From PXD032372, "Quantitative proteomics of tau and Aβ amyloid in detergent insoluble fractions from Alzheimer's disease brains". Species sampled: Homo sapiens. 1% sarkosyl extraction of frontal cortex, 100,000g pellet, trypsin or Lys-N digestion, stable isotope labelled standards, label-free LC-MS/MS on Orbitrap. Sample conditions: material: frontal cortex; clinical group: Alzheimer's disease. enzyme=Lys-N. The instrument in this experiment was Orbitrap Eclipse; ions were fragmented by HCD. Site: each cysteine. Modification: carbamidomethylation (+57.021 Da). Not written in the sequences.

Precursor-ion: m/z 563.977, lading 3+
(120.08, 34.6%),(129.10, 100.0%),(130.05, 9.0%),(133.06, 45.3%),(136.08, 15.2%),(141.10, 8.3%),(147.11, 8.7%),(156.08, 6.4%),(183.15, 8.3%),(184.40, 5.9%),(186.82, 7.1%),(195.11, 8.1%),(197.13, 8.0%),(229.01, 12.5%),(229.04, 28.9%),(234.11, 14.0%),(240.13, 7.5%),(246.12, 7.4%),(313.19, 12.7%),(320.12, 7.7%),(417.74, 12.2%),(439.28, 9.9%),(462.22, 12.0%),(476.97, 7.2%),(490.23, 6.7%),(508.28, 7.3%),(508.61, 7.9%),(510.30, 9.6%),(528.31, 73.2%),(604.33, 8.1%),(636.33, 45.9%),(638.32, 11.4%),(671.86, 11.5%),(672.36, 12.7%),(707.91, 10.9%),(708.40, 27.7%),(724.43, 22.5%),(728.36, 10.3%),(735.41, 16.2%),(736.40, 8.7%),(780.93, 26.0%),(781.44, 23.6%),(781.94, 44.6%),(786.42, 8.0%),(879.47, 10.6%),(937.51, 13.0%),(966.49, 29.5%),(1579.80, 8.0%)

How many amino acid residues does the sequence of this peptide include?
It has 17 residues.

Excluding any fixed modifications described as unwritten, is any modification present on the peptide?
Negative.

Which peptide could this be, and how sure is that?
KQASLPVSGSVAGDFVK
Match confidence: very strong
Other contenders: none in contention

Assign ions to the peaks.
y1+ (147.11); y3++ (197.13); y4+ (508.28); y6+ (636.33); y7+ (735.41); y9+ (879.47); y10+ (966.49); b5+ (528.31); b6++ (313.19); b7+ (724.43); y1-H2O+ (129.10); y4-NH3++ (246.12); b2-NH3+ (240.13); b2-H2O++ (120.08); b5-H2O+ (510.30); b10-H2O+ (937.51); int(GDF) (320.12)

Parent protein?
Serine/threonine-protein kinase WNK2 (WNK2, Q9Y3S1), residues 1859 to 1875.

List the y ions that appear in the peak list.
y1, y3, y4, y6, y7, y9 and y10.

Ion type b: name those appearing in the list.
b5, b6 and b7.